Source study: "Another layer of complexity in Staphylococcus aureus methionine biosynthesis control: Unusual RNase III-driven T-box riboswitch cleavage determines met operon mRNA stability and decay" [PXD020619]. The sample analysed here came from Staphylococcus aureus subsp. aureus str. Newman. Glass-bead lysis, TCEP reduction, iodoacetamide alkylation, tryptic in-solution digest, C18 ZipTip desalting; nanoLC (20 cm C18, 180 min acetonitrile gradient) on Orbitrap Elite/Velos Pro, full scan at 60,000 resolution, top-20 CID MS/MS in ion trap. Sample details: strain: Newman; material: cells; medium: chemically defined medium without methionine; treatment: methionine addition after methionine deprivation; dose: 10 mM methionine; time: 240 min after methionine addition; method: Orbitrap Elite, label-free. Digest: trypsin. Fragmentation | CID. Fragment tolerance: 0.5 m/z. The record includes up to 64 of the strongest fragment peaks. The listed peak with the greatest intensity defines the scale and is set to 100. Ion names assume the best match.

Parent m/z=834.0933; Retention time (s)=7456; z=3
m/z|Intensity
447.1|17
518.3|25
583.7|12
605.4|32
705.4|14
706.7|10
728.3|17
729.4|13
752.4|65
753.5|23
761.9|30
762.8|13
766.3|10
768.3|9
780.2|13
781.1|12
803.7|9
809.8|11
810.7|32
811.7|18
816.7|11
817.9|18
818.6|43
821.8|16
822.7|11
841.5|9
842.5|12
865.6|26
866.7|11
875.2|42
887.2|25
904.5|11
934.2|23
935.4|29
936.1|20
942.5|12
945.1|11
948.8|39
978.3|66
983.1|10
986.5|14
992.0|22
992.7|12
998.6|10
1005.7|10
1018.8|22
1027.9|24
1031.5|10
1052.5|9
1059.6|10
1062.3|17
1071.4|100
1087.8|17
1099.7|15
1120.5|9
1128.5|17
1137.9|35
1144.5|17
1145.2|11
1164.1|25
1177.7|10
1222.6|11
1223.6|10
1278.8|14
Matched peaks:
* 447.1 = y(5)+
* 518.3 = y(6)+ +A
* 605.4 = y(7)+ +S
* 752.4 = y(8)+ +F
* 865.6 = y(9)+ +L
* 978.3 = y(10)+ +I
* 1222.6 = y(12)+ +PF
* 803.7 = y(15)++ +NRL
* 998.6 = y(18)++ +C[Carbamidomethyl]TE
* 1137.9 = y(20)++ +DY
* 766.3 = b(6)+
* 761.9 = b(12)++
* 818.6 = b(13)++ +I
* 875.2 = b(14)++ +L
* 948.8 = b(15)++ +F
* 992.0 = b(16)++ +S
* 1027.9 = b(17)++ +A
* 1071.4 = b(18)++ +S
* 1099.7 = b(19)++ +G
* 753.5 = y(8)+ isotope
* 866.7 = y(9)+ isotope
* 1223.6 = y(12)+ isotope
Peptide: IIDYC[Carbamidomethyl]TENRLPFILFSASGGAR (very high, 99%)
Precursor mass error: +0.0 ppm | Cleavages seen: 13 of 21 | Taxon: Staphylococcus aureus | Observed mass: 2499.258 Da